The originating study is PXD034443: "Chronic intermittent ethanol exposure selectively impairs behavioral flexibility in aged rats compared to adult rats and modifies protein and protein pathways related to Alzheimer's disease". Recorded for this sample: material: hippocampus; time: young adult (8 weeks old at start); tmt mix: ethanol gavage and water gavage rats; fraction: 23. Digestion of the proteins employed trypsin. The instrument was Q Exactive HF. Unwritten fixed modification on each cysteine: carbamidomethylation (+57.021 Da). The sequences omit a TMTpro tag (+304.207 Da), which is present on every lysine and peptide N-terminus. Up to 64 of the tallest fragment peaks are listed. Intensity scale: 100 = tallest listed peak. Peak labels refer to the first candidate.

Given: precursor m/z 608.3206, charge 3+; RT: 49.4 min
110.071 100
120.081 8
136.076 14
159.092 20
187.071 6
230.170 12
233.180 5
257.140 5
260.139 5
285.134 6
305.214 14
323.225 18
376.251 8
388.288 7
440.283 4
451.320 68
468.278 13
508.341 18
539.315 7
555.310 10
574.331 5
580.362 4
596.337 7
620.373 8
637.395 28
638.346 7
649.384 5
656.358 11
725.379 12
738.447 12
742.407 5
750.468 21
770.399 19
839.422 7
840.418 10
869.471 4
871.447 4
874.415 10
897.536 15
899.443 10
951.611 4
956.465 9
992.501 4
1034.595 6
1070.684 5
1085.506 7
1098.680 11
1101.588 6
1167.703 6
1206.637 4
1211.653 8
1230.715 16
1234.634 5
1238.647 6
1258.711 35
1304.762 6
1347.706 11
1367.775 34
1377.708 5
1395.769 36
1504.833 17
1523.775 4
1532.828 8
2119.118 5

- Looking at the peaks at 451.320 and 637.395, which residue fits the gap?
  For a gap of 186.075, the match is tryptophan (W), with residue mass 186.079.

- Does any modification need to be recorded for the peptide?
  No modification to report.

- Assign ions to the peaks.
  451.320 [y1]; 637.395 [y2]; 738.447 [y3]; 468.278 [b1]; 555.310 [b2]; 656.358 [b3]; 770.399 [b4]; 899.443 [b5]; 956.465 [b6]; 1085.506 [b7]; 620.373 [y2-NH3]; 638.346 [b3-H2O]; 440.283 [a1]; 742.407 [a4]; 871.447 [a5]; 136.076 [imm Y]; 159.092 [imm W]; 305.214 [intact tag]

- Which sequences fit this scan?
  YSTNEGETWK [confident]

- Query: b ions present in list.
  b1, b2, b3, b4, b5, b6 and b7.